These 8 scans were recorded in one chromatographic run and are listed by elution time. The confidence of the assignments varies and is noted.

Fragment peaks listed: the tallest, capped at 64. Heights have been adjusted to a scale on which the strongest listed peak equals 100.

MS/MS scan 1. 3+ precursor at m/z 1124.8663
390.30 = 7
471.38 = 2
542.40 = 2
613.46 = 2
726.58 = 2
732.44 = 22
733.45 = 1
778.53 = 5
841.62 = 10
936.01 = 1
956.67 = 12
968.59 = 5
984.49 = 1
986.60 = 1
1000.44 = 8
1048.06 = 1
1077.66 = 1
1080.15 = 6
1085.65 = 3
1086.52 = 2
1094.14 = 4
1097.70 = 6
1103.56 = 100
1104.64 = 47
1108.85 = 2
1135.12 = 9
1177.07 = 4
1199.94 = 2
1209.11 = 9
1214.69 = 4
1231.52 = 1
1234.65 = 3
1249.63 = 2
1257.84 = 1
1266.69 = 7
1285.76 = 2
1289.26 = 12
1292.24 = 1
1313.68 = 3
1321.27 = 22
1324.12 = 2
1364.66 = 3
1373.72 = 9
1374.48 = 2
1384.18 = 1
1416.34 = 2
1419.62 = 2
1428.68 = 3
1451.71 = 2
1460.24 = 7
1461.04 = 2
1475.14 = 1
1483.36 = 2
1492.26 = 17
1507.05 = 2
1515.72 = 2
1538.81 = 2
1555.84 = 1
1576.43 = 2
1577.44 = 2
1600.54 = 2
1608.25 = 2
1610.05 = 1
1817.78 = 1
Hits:
#1 (tmt)-LQAALDDEEAGGRPAM(ox)EPGN(deam)GSLDLGGDSAGR, 0.98
Assignments: 390.30 -> y4, 471.38 -> b2, 542.40 -> b3, 613.46 -> b4, 726.58 -> b5, 732.44 -> y8, 733.45 -> y8 13C, 778.53 -> b13++, 841.62 -> b6, 956.67 -> b7, 1000.44 -> b17++, 1080.15 -> y23++, 1085.65 -> b8, 1104.64 -> y12, 1135.12 -> b20++, 1209.11 -> y25++, 1214.69 -> b9, 1266.69 -> y26++, 1285.76 -> b10, 1321.27 -> b24++, 1373.72 -> y15, 1483.36 -> b28-H2O++, 1492.26 -> b28++, 1538.81 -> b13-NH3, 1555.84 -> b13

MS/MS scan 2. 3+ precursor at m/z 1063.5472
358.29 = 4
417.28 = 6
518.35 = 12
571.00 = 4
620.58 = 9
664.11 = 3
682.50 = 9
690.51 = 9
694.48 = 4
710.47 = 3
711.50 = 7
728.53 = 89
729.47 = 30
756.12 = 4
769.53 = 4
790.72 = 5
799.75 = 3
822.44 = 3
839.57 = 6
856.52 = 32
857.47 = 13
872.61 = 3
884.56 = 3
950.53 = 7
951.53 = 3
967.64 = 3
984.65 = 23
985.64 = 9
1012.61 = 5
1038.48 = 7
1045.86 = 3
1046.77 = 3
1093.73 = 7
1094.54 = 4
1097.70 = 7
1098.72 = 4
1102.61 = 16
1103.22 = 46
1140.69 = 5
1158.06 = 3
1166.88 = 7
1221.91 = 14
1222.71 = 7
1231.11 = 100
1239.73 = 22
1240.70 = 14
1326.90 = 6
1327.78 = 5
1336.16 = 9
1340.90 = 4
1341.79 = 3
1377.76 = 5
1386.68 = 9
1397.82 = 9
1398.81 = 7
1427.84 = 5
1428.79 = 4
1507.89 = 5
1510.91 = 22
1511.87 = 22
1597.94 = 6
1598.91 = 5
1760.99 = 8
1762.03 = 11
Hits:
#1 (tmt)-QPNISDQQVSALSYSDQIQQPLTNQR via the M+1 peak, 0.85
#2 (tmt)-QPNISDQQVSALSYSDQIQQ(deam)PLTNQR, 0.05
Assignments (top candidate): 358.29 -> b1, 417.28 -> y3, 518.35 -> y4, 620.58 -> b9++, 682.50 -> b4, 710.47 -> y6-H2O, 711.50 -> y6-NH3, 728.53 -> y6, 729.47 -> y6 13C, 769.53 -> b5, 799.75 -> b13++, 856.52 -> y7, 857.47 -> y7 13C, 884.56 -> b6, 967.64 -> y8-NH3, 984.65 -> y8, 985.64 -> y8 13C, 1012.61 -> b7, 1093.73 -> b18-H2O++, 1097.70 -> y9, 1098.72 -> y9 13C, 1102.61 -> b18++, 1140.69 -> b8, 1166.88 -> b19++, 1221.91 -> b20-H2O++, 1231.11 -> b20++, 1239.73 -> b9, 1240.70 -> b9 13C, 1336.16 -> b22++, 1340.90 -> y11, 1341.79 -> y11 13C, 1386.68 -> b23++, 1397.82 -> b11, 1398.81 -> b11 13C, 1427.84 -> y12, 1428.79 -> y12 13C, 1510.91 -> b12, 1511.87 -> b12 13C, 1597.94 -> b13, 1598.91 -> b13 13C, 1760.99 -> b14

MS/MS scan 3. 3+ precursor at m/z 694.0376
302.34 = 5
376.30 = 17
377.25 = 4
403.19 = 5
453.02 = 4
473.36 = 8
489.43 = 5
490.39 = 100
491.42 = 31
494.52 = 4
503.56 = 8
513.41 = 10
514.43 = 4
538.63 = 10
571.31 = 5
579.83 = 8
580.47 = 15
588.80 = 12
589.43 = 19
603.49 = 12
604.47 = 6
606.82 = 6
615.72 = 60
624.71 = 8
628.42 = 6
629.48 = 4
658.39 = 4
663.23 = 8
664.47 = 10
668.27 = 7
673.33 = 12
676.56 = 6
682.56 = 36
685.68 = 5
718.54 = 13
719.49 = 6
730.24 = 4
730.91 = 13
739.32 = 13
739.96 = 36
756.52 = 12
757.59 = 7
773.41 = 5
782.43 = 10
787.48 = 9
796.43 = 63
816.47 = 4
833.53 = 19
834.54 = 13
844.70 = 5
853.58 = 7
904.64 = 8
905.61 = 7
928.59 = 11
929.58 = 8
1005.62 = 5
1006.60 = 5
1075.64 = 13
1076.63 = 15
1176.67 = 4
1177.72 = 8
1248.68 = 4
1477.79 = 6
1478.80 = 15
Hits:
#1 (tmt)-GLLDQN(deam)GFTADDINK(tmt), 0.90
Assignments: 302.34 -> y3++, 376.30 -> y1, 377.25 -> y1 13C, 453.02 -> y6++, 473.36 -> y2-NH3, 490.39 -> y2, 491.42 -> y2 13C, 494.52 -> y7-H2O++, 503.56 -> y7++, 513.41 -> b3, 514.43 -> b3 13C, 538.63 -> b8++, 579.83 -> b9-H2O++, 588.80 -> b9++, 603.49 -> y3, 604.47 -> y3 13C, 615.72 -> b10-H2O++, 628.42 -> b4, 663.23 -> y10++, 718.54 -> y4, 719.49 -> y4 13C, 739.32 -> b12++, 756.52 -> b5, 757.59 -> b5 13C, 816.47 -> y5-NH3, 833.53 -> y5, 834.54 -> y5 13C, 853.58 -> b6-H2O, 904.64 -> y6, 928.59 -> b7, 929.58 -> b7 13C, 1005.62 -> y7, 1075.64 -> b8, 1176.67 -> b9, 1477.79 -> b12

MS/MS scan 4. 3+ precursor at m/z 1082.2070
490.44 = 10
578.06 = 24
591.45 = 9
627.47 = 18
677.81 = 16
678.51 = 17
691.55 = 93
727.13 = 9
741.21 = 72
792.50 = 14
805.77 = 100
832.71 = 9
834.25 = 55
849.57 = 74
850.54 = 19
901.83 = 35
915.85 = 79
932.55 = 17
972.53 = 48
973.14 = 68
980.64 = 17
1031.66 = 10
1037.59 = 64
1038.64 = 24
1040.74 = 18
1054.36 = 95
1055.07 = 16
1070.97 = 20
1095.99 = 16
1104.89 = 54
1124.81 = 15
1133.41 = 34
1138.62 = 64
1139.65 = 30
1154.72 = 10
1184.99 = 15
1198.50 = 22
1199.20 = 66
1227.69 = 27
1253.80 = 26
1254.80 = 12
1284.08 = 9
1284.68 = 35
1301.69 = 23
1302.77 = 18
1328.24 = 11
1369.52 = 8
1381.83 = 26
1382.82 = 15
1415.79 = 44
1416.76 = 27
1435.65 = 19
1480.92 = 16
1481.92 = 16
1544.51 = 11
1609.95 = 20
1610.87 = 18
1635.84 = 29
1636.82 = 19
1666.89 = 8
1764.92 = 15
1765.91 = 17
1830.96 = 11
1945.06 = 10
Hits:
#1 (tmt)-K(tmt)FMC(cam)EVQVEGYNYTGMGNSTNK(tmt), 0.99
Assignments: 490.44 -> y2, 578.06 -> b5++, 591.45 -> y3, 627.47 -> b6++, 678.51 -> y4, 691.55 -> b7++, 741.21 -> b8++, 792.50 -> y5, 805.77 -> b9++, 834.25 -> b10++, 849.57 -> y6, 850.54 -> y6 13C, 915.85 -> b11++, 932.55 -> y15++, 972.53 -> b12++, 980.64 -> y7, 1037.59 -> y8, 1038.64 -> y8 13C, 1054.36 -> b13++, 1104.89 -> b14++, 1133.41 -> b15++, 1138.62 -> y9, 1139.65 -> y9 13C, 1154.72 -> b5, 1198.50 -> b16++, 1253.80 -> b6, 1254.80 -> b6 13C, 1284.08 -> b18++, 1301.69 -> y10, 1302.77 -> y10 13C, 1381.83 -> b7, 1382.82 -> b7 13C, 1415.79 -> y11, 1416.76 -> y11 13C, 1435.65 -> b21++, 1480.92 -> b8, 1481.92 -> b8 13C, 1609.95 -> b9, 1610.87 -> b9 13C, 1635.84 -> y13, 1636.82 -> y13 13C, 1666.89 -> b10, 1764.92 -> y14, 1765.91 -> y14 13C

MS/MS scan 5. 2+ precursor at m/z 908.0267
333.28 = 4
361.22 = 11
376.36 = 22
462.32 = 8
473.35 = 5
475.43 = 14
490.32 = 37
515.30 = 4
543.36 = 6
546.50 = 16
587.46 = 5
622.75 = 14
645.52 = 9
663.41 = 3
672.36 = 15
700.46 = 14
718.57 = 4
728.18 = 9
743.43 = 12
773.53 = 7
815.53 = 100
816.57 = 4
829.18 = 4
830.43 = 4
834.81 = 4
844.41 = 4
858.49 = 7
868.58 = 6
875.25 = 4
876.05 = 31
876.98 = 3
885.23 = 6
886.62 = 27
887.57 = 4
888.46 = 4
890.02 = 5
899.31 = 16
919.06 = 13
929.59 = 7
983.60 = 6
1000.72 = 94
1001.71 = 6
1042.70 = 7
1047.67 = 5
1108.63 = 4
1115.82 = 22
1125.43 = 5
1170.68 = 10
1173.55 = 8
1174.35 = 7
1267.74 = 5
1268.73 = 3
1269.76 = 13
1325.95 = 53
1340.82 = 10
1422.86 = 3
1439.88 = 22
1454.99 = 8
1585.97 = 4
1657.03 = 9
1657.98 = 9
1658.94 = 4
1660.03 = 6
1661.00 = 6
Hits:
#1 (tmt)-MEPLN(deam)NLQVAVK(tmt), 0.95
Assignments: 333.28 -> a1, 361.22 -> b1, 376.36 -> y1, 462.32 -> a2, 473.35 -> b2-NH3, 475.43 -> y2, 490.32 -> b2, 546.50 -> y3, 587.46 -> b3, 645.52 -> y4, 663.41 -> y10++, 672.36 -> a4, 700.46 -> b4, 728.18 -> y11++, 773.53 -> y5, 815.53 -> b5, 816.57 -> b5 13C, 868.58 -> y6-H2O, 886.62 -> y6, 887.57 -> y6 13C, 899.31 -> precursor-H2O++, 929.59 -> b6, 983.60 -> y7-NH3, 1000.72 -> y7, 1001.71 -> y7 13C, 1042.70 -> b7, 1115.82 -> y8, 1170.68 -> b8, 1269.76 -> b9, 1325.95 -> y10, 1340.82 -> b10, 1422.86 -> b11-NH3, 1439.88 -> b11, 1454.99 -> y11

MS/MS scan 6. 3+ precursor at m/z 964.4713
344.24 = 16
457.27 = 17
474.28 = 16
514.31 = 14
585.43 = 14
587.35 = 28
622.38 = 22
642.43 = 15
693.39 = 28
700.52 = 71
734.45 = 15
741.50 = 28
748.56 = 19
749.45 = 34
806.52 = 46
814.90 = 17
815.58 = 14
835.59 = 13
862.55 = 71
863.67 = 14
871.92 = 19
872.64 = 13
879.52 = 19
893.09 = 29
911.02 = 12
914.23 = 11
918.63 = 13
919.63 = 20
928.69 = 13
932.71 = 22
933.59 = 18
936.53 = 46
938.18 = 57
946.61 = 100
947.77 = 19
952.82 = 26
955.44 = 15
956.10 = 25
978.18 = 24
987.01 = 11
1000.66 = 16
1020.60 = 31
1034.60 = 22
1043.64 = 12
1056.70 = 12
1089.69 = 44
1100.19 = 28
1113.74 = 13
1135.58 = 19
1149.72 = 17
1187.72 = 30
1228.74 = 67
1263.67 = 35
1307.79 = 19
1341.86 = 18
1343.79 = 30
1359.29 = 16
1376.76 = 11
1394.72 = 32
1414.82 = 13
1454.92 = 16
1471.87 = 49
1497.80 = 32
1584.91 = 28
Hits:
#1 (tmt)-DEIFQVQW(diox)SPHNETILASSGTDR, 0.90
Assignments: 474.28 -> b2, 587.35 -> b3, 622.38 -> y6, 693.39 -> y7, 734.45 -> b4, 749.45 -> y14++, 806.52 -> y8, 814.90 -> b11++, 862.55 -> b5, 863.67 -> b5 13C, 871.92 -> b12++, 893.09 -> y16-H2O++, 919.63 -> y9, 936.53 -> b13++, 978.18 -> b14-H2O++, 987.01 -> b14++, 1020.60 -> y10, 1034.60 -> b15-H2O++, 1043.64 -> b15++, 1089.69 -> b7, 1100.19 -> b16++, 1135.58 -> b17++, 1149.72 -> y11, 1263.67 -> y12, 1307.79 -> b8, 1359.29 -> b22++, 1376.76 -> b9-H2O, 1394.72 -> b9, 1497.80 -> y14, 1584.91 -> y15

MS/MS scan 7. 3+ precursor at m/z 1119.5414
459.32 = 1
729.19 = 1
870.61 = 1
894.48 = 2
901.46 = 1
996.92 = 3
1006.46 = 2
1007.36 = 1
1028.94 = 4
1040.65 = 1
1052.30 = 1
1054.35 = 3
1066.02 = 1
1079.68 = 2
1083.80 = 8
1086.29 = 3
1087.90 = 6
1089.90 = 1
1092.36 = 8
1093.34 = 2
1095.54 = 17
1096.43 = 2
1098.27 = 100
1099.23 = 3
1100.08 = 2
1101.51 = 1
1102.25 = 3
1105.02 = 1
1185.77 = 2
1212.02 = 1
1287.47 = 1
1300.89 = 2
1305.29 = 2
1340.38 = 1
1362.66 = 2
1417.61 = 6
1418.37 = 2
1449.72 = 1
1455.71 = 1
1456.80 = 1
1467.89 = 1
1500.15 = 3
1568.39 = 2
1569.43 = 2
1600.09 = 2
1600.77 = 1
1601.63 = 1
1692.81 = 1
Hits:
#1 (tmt)-QTPGWAWEDRPSSTGSTQFPYNPLTM(ox)R via the M+1 peak, 0.80
#2 something else, 0.20
Assignments: 1086.29 -> y19++, 1500.15 -> y26++

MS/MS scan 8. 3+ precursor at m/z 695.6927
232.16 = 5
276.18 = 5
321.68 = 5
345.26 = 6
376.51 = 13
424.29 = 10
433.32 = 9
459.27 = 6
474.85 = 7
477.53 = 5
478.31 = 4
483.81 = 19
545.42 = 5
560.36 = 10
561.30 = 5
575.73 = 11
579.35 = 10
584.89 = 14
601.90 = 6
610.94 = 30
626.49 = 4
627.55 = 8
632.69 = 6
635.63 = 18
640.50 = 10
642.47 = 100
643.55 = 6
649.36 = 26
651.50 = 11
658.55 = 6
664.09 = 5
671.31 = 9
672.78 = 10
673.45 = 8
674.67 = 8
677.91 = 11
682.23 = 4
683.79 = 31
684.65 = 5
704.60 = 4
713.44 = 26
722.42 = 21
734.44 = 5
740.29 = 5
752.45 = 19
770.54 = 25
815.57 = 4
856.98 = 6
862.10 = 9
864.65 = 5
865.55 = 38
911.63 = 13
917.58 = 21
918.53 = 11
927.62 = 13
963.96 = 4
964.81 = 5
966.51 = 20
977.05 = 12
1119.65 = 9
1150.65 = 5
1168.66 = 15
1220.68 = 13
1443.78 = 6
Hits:
#1 (tmt)-C(cam)FNTLTN(deam)SFQPSLLGR, 0.95
Assignments: 232.16 -> y2, 345.26 -> y3, 433.32 -> b5++, 459.27 -> y8++, 483.81 -> b6++, 545.42 -> y5, 560.36 -> y10++, 584.89 -> b8++, 601.90 -> y11-H2O++, 610.94 -> y11++, 642.47 -> y6, 643.55 -> y6 13C, 649.36 -> b9-H2O++, 651.50 -> b3, 713.44 -> b10-H2O++, 722.42 -> b10++, 734.44 -> b4-H2O, 752.45 -> b4, 770.54 -> y7, 862.10 -> b13-H2O++, 865.55 -> b5, 917.58 -> y8, 918.53 -> y8 13C, 927.62 -> b14++, 966.51 -> b6, 1119.65 -> y10, 1150.65 -> b8-H2O, 1168.66 -> b8, 1220.68 -> y11, 1443.78 -> b10

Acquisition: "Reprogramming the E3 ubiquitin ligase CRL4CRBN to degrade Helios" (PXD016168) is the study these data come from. Source organism: Homo sapiens. The sample: run type: fraction series; strain: Jurkat; material: cells; health: T-cell acute lymphoblastic leukemia cell line; time: 4 hours; tmt channels: vehicle (DMSO) x3, ALV1 1 µM, ALV2 1 µM; fraction: 16. enzyme=trypsin. Instrument: Orbitrap Fusion Lumos, CID. Expect fragment mass errors of up to 0.5 m/z.